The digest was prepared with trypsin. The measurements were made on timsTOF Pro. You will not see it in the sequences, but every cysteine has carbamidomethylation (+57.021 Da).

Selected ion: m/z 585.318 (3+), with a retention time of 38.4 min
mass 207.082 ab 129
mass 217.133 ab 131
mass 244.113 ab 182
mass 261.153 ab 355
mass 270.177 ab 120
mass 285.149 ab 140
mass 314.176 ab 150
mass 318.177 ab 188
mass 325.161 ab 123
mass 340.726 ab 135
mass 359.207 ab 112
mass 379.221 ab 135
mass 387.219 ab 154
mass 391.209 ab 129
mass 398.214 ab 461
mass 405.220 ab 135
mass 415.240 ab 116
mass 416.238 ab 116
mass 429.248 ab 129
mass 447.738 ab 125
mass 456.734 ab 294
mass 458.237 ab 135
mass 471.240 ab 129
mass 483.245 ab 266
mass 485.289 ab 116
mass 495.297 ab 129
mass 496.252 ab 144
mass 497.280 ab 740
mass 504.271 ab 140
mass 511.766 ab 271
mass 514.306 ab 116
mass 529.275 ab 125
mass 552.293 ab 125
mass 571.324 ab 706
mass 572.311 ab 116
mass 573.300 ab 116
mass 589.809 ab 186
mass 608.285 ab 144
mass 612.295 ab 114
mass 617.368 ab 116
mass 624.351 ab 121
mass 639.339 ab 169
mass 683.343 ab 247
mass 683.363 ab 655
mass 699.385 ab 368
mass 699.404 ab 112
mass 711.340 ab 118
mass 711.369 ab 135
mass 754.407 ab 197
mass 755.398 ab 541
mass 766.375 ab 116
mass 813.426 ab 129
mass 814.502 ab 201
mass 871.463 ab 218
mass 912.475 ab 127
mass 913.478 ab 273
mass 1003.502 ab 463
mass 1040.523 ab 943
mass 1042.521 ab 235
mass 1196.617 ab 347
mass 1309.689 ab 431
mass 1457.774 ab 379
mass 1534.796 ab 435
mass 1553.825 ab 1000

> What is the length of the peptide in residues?
A total of 17 residues.

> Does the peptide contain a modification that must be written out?
The answer is no.

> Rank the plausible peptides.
{"LSPFIGVGAGTAWVHNK": "99%"}

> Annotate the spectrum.
261.153: y2; 270.177: a3; 398.214: y3; 447.738: y8-H2O(2+); 456.734: y8(2+); 458.237: int(TAWV); 483.245: y9-H2O(2+); 497.280: y4; 511.766: y10-H2O(2+); 571.324: int(PFIGVG); 589.809: y12-H2O(2+); 683.363: y5; 754.407: y6; 912.475: y8; 1040.523: y10; 1196.617: y12; 1309.689: y13; 1553.825: y15

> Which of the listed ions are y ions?
y2, y3, y4, y5, y6, y8, y10, y12, y13 and y15.

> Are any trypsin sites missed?
Missed cleavages: none.

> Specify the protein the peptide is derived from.
Peptidoglycan-associated outer membrane lipoprotein (CCNA_00784, A0A0H3C7T2), residues 144 to 160.

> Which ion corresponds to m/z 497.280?
Peak at m/z 497.280, assigned y4: the last 4 residues (VHNK), charge 1+.